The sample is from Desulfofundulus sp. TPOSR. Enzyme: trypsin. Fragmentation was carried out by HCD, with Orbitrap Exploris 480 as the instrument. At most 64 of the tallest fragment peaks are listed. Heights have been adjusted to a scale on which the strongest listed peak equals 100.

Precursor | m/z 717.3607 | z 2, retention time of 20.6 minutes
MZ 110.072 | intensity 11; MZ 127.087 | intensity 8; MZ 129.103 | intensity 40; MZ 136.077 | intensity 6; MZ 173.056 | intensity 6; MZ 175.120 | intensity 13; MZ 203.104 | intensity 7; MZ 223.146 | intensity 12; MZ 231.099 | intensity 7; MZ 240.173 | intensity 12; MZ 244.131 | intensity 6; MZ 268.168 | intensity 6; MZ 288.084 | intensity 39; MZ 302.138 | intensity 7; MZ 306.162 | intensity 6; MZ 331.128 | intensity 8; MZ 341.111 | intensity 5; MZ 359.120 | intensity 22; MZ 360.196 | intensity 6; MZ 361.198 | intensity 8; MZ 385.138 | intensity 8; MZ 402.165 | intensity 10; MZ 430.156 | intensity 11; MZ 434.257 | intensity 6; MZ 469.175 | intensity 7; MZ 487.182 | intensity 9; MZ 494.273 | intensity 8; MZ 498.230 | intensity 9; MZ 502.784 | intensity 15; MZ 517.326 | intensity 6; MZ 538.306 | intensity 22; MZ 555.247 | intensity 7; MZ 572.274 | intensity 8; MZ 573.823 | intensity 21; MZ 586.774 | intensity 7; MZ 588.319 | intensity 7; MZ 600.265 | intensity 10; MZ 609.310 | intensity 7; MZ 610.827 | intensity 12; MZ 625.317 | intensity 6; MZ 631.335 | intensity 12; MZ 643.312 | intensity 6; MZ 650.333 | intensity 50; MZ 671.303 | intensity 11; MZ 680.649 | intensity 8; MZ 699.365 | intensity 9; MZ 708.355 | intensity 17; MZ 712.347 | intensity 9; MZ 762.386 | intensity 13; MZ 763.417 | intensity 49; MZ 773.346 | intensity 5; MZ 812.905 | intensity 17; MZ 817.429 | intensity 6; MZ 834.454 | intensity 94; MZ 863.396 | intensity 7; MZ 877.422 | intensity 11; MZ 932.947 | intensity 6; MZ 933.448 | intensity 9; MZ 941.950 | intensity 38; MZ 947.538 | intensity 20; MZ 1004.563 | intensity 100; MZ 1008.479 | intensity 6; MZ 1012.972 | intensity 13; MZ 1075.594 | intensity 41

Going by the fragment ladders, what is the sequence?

Precursor at m/z 717.3607 and 2+, hence neutral mass 1432.707 Da.

y ladder, read from the C-terminal end, beginning with water plus a proton (19.018):
y1 175.120: +156.102 = R
y2 306.162: +131.042 = M
y3 434.257: +128.095 = K
y5 650.333: +216.076 = possibly C + L/I, or D + T, or E + S (order not shown)
y6 763.417: +113.084 = L/I
y7 834.454: +71.037 = A
y8 947.538: +113.084 = L/I
y9 1004.563: +57.025 = G
y10 1075.594: +71.031 = A
From the final y ion to the whole peptide (MH+): 358.12 = unidentified residues

b ladder as read from the N-terminus, with a proton (1.007) as the base:
b2 173.056: +172.049 = possibly D + G (order not shown)
b3 288.084: +115.028 = D
b4 359.120: +71.036 = A
b5 430.156: +71.036 = A
b6 487.182: +57.026 = G
b7 600.265: +113.083 = L/I
b8 671.303: +71.038 = A

That gives <172.049>DAAGLAL<216.076>KMR; these steps do not settle the rest. Each L may be isoleucine.

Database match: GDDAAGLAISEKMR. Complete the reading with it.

GD weighs 172.048, for the gap of 172.049.
SE weighs 216.075, for the gap of 216.076.
The whole peptide comes to 1432.698 Da, against 1432.707 measured.

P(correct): 99%
Fragment ions: 175.120 y1; 306.162 y2; 434.257 y3; 650.333 y5; 763.417 y6; 834.454 y7; 947.538 y8; 1004.563 y9; 502.784 y9^2; 1075.594 y10; 538.306 y10^2; 573.823 y11^2; 631.335 y12^2; 173.056 b2; 288.084 b3; 359.120 b4; 430.156 b5; 487.182 b6; 600.265 b7; 671.303 b8; 817.429 y7-NH3; 494.273 y9-NH3^2; 341.111 b4-H2O; 469.175 b6-H2O; 331.128 a4; 402.165 a5; 572.274 a7; 643.312 a8; 708.355 prec-H2O^2